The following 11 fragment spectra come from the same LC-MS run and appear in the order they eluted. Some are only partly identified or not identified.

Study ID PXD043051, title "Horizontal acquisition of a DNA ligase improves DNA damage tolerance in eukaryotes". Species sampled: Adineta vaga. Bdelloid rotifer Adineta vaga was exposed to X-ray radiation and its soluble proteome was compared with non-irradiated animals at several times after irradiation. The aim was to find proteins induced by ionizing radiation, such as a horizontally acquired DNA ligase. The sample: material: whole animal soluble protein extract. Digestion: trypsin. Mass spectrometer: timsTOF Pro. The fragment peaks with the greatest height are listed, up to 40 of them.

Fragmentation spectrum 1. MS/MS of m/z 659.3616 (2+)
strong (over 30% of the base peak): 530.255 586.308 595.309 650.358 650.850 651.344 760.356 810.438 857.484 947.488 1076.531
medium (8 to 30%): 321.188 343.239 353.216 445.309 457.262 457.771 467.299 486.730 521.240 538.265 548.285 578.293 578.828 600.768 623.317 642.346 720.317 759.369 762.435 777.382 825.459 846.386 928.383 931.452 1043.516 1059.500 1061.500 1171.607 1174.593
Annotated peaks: y4+ at 445.309, y7+ +DID(na) at 810.438, y8+ +H at 947.488, y9+ +E at 1076.531, y10++ +L at 595.309, b5+ at 623.317, b9+ at 1043.516, b10+ +K at 1171.607, b10++ at 586.308, y9-NH3+ at 1059.500, y9-NH3++ at 530.255, b3-H2O+ at 353.216, a3+ at 343.239, prec-H2O++ at 650.358, prec-NH3++ at 650.850
Shortlist:
1) KLEHDIDGLKK and a sodium ion in place of a proton (+21.982 Da), position not fixed by the fragments	90%

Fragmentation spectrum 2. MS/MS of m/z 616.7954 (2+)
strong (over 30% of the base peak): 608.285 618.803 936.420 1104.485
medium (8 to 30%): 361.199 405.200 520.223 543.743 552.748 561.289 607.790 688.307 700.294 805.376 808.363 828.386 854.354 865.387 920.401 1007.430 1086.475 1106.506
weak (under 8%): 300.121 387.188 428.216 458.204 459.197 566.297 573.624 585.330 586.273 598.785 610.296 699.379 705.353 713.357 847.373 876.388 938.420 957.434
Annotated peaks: none made
Shortlist: unidentified

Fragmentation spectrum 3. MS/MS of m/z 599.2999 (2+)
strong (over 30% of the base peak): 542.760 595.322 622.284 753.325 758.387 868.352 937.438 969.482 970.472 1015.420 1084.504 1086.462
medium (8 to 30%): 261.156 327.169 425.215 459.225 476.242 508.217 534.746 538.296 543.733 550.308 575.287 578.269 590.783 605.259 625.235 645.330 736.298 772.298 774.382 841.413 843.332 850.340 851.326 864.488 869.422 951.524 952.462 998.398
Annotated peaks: y3+ +YSR at 425.215, y4+ +L at 538.296, y5+ +G at 595.322, y6+ +Y at 758.387, y7+ +T(-h2o) at 841.413, y8+ +Q at 969.482, y9+ +D at 1084.504, y9++ at 542.760, y8-NH3+ at 952.462, y8-H2O++ at 476.242, prec-NH3++ at 590.783
Shortlist:
1) IDQT(-h2o)YGLYSR	90%

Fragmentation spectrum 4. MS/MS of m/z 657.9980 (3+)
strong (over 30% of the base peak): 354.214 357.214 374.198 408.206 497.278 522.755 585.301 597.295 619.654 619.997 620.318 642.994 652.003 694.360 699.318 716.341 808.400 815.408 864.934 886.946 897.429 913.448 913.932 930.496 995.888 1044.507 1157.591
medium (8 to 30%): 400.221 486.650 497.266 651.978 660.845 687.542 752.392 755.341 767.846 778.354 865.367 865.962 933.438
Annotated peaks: y5+ at 597.295, y7+ +DK(cam) at 897.429, y8+ +F at 1044.507, y8++ at 522.755, y9+ +L at 1157.591, y11++ +MV at 694.360, y13++ +NN at 808.400, y14++ +L at 864.934, b3+ +DKL at 357.214, b5+ +NN at 585.301, b6+ +M at 716.341, b7+ +V at 815.408, b7++ at 408.206, b15++ at 913.448, y10-NH3++ at 620.318, b6-NH3+ at 699.318, prec-H2O+++ at 652.003
Shortlist:
1) DKLNNMVLFDK(cam)ATYDK	70%
2) DKLNNMVLFD(cam)KATYDK	5%
The doubt is over which residue is modified.

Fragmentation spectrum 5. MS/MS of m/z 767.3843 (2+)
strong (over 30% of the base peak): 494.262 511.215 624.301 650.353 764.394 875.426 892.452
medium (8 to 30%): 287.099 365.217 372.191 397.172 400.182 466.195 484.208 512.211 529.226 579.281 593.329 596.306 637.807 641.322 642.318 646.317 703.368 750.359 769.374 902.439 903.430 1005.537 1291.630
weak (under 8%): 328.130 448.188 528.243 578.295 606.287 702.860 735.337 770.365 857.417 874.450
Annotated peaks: y3+ +FAK at 365.217, y4+ +E at 494.262, y5+ +V at 593.329, y6+ +G at 650.353, y7+ +N at 764.394, y8+ +Q at 892.452, y9+ +I at 1005.537, y12+ +N(deam)GN at 1291.630, y12++ at 646.317, y13++ +L at 702.860, b5+ at 529.226, b7+ +IQ at 770.365, y8-H2O+ at 874.450, y8-NH3+ at 875.426, y12-NH3++ at 637.807, b4-H2O+ at 397.172, b5-H2O+ at 511.215, b6-H2O+ at 624.301, N(deam)GN internal at 287.099, LN(deam)GN internal at 400.182
Shortlist:
1) ELN(deam)GNIQNGVEFAK	95%

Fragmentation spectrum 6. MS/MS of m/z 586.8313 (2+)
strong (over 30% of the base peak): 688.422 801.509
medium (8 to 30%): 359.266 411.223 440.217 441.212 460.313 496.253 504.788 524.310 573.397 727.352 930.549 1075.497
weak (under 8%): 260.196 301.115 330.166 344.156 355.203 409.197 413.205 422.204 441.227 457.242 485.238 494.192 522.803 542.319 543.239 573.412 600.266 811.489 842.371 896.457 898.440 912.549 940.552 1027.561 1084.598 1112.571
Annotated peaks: none made
Shortlist: no reliable match

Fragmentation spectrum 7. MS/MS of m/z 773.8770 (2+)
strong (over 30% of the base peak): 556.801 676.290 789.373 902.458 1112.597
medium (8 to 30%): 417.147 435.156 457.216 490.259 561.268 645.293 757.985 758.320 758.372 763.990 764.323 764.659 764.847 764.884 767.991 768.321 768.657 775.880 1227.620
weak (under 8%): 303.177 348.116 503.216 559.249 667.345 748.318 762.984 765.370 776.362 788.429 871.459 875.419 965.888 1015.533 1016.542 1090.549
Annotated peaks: none made
Shortlist: unknown

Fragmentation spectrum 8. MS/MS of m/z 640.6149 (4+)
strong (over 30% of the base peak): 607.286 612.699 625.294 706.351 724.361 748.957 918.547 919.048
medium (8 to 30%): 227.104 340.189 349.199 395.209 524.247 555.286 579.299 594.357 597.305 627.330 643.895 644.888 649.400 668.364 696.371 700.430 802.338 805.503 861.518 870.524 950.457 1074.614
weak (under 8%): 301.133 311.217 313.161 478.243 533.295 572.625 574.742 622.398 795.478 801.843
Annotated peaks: none made
Shortlist: unknown

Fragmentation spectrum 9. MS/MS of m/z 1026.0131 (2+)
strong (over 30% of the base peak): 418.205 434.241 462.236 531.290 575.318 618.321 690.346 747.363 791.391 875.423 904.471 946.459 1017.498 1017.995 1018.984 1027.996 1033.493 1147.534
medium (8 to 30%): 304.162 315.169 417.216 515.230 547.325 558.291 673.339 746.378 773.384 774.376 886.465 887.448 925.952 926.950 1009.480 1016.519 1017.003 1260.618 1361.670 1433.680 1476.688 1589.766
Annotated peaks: none made
Shortlist: no reliable match

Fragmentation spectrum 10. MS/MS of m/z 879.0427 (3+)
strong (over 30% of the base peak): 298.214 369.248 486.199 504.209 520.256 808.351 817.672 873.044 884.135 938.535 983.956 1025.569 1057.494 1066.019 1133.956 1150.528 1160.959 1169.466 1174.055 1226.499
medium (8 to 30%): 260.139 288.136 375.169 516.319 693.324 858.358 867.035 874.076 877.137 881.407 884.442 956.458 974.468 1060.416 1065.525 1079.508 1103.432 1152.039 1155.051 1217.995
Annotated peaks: y6+ at 693.324, y7+ +D at 808.351, y10+ +GTI at 1079.508, y18++ at 1060.416, y19++ +F at 1133.956, y20++ +A at 1169.466, y21+++ +L at 817.672, b3+ +LAL at 298.214, b4+ +A at 369.248, b5+ +F at 516.319, y20-NH3++ at 1160.959, prec-H2O+++ at 873.044
Shortlist:
1) LALAFDMYDYNNSGTIDTNEMAK, carrying a potassium ion in place of a proton (+37.956 Da) at an undetermined site	40%

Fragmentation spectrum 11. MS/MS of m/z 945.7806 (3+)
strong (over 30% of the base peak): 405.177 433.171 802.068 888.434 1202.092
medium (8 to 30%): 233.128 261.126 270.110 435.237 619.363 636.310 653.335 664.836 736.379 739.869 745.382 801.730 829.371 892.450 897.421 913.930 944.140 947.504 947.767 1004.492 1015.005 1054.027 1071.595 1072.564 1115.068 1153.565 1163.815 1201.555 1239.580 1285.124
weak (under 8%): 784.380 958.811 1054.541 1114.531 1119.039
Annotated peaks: y3+ +PYR at 435.237, y5+ +SN at 636.310, y7+ +NF at 897.421, y21++ at 1153.565, y22++ +P at 1202.092, y24+++ +PY at 888.434, b3+ +GDP at 270.110, b4+ +Y at 433.171, b8+ at 829.371, b15++ at 739.869, a4+ at 405.177
Shortlist:
1) GDPYPAEVAATVHAVMTS(fo)LNFSNPYR	20%
2) GDPYPAEVAATVHAVMT(fo)SLNFSNPYR	15%
The doubt is over which residue is modified.